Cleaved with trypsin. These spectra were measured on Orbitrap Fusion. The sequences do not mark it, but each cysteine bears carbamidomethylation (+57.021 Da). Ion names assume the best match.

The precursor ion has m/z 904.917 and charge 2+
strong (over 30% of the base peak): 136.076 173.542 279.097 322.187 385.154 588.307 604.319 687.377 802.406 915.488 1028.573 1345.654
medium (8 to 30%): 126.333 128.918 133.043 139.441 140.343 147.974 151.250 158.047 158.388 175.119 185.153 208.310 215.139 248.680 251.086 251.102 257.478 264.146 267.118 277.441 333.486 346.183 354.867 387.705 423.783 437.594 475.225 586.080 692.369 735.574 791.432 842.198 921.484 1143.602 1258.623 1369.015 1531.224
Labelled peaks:
ion	m/z
y1	175.119
y3	346.183
y4	475.225
y5	588.307
y6	687.377
y7	802.406
y8	915.488
y9	1028.573
y10	1143.602
y11	1258.623
y12	1345.654
b2	279.097
a2	251.102
Imm-Y	136.076
Best candidate: YDANSDDLIDVIEGNR
Match confidence: 0.99
Monoisotopic mass: 1807.8224 Da
Explained intensity: 52%
Cleavages seen: 12 of 15